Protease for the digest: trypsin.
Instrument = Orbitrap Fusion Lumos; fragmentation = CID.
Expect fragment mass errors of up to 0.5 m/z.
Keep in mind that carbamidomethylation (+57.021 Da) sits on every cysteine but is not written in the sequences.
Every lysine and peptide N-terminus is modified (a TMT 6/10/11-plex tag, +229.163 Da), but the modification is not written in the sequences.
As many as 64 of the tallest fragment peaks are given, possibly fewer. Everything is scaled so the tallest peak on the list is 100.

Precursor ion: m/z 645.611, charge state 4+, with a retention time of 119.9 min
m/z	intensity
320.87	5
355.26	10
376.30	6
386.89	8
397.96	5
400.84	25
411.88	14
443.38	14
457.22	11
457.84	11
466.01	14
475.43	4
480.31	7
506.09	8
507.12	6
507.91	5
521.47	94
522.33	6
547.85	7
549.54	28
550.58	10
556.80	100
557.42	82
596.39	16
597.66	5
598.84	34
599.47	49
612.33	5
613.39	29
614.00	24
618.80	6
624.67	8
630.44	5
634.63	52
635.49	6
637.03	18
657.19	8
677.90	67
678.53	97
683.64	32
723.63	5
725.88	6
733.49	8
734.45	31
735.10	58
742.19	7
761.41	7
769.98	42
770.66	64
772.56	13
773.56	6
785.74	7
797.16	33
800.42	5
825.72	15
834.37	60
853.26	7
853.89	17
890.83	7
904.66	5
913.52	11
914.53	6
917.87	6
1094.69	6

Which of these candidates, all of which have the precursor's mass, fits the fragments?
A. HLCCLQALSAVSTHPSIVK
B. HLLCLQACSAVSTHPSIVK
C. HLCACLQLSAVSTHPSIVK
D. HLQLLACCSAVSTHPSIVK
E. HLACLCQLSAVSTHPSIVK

Candidate A: HLCCLQALSAVSTHPSIVK.

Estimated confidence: very high
Labelled peaks: y1 = 376.30, y2 = 475.43, y5 = 772.56, y5^2 = 386.89, y7^2 = 506.09, y8^2 = 549.54, y9^2 = 598.84, y10^2 = 634.63, y11^2 = 677.90, y12^2 = 734.45, y13^2 = 769.98, y14^2 = 834.37, y15^2 = 890.83, b2 = 480.31, b3^2 = 320.87, b4 = 800.42, b4^2 = 400.84, b5 = 913.52, b6^2 = 521.47, b8^2 = 613.39, b14^2 = 904.66, a3 = 612.33, b5^2 or y2-18 = 457.22, b7^2 or y14^3 = 556.80, y5 isotope = 773.56, b5 isotope = 914.53